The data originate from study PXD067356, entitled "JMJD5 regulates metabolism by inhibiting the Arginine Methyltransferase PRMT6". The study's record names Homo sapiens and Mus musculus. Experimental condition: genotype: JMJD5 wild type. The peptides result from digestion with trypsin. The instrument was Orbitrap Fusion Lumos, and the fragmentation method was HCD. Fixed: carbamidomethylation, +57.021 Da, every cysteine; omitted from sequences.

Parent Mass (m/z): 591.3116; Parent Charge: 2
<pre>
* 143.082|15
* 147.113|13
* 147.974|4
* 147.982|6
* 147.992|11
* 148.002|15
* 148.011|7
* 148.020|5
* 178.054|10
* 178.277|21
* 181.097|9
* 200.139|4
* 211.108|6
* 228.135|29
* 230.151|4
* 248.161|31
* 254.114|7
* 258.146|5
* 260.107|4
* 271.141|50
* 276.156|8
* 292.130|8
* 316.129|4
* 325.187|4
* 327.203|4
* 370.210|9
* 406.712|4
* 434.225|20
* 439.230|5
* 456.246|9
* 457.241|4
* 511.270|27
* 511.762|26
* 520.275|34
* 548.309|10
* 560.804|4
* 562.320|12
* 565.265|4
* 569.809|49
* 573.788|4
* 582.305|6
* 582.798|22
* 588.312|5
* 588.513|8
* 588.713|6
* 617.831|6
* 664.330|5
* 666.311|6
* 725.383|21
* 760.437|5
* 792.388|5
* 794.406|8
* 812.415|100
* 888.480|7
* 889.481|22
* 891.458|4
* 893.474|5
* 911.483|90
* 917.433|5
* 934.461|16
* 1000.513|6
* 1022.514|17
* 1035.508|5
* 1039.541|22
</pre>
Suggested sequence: (+43.01)-VQVSYKGETK
Confidence: 0.80
Lower-ranked matches: none
Precursor neutral mass: 1180.609 Da
Peak annotations:
- y(7)+, 812.415
- y(8)+, 911.483
- b(2)+, 271.141
- y(9)++, 520.275
- y(2)+, 248.161
- int. QV, 228.135
- y(9)-H2O++, 511.270
- y(9)-NH3++, 511.762
- y(9)+, 1039.541
- prec-NH3++, 582.798
- y(6)+, 725.383
- y(4)+, 434.225
- y(9)-NH3+, 1022.514
- b(8)+, 934.461
- b(1)+, 143.082
- y(1)+, 147.113
- y(5)+, 562.320
- y(8)++, 456.246
- b(3)+, 370.210
- y(7)-H2O+, 794.406
- b(2)-NH3+, 254.114
- prec-H2O++, 582.305
- y(8)-H2O+, 893.474
- b(9)+, 1035.508
- b(8)-NH3+, 917.433
- b(4)-H2O+, 439.230
- y(7)++, 406.712
- int. QV-CO, 200.139
- b(4)+, 457.241
- y(2)-H2O+, 230.151